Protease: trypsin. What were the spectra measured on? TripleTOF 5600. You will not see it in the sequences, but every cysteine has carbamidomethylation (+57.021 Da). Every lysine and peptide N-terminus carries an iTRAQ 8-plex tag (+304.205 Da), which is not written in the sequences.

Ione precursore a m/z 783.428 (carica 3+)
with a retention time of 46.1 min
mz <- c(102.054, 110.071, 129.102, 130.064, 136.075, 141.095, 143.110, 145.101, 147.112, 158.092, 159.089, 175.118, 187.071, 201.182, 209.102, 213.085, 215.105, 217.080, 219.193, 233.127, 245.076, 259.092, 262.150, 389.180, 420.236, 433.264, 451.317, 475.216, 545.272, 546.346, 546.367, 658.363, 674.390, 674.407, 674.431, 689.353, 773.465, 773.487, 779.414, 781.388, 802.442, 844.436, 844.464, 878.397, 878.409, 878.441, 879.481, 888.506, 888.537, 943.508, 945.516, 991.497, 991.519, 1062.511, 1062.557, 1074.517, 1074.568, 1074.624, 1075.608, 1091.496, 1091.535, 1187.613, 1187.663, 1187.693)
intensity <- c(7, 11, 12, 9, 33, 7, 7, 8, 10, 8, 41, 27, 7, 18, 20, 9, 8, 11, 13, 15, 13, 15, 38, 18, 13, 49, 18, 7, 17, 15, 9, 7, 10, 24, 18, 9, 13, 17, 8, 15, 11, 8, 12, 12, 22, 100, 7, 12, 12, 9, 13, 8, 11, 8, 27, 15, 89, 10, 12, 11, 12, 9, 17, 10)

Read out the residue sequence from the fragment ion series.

For the precursor at m/z 783.428 in charge state 3+, the neutral mass is 2347.262 Da.

From a start of water plus a proton (19.018), the y ions read from the C-terminal end:
y1 175.118: +156.100 = R
y2 262.150: +87.032 = S
y? 781.388: +519.238 = a stretch of undetermined residues
y? 878.441: +97.053 = P
y? 991.519: +113.078 = L/I
y? 1062.557: +71.038 = A
Last y ion to whole peptide (MH+): 1285.71 = a stretch of undetermined residues

From a start of one proton (1.007), the b ions read from the N-terminal end:
b1 433.264: +432.257 = Q with the terminal +304.21
b2 546.346: +113.082 = L/I
b3 674.407: +128.061 = Q
b4 773.487: +99.080 = V
b5 888.506: +115.019 = D
b6 945.516: +57.010 = G
b7 1074.568: +129.052 = E
b8 1187.663: +113.095 = L/I

Joining the ladders at b 1187.663 and y 1062.557: 99.06 = V

These singly charged ions give only part of the sequence: QLQVDGELVALP<gap 519.238>SR. L = Leu or Ile.

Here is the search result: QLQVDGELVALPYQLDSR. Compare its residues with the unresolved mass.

The gap of 519.238 is YQLD, calculated 519.233.
Whole peptide: calculated 2347.269 Da, measured 2347.262.

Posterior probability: 99%
Assignments: E immonium (102.054), Y immonium (136.075), y1-17 (158.092), y1 (175.118), internal GE (187.071), y2 (262.150), internal PYQ (389.180), b1 (433.264), b2 (546.346), b3 (674.407), b4 (773.487), y14-18^2 (779.414), y6 (781.388), y7 (878.441), b5 (888.506), b6 (945.516), y8 (991.519), y9 (1062.557), b7 (1074.568), b8 (1187.663)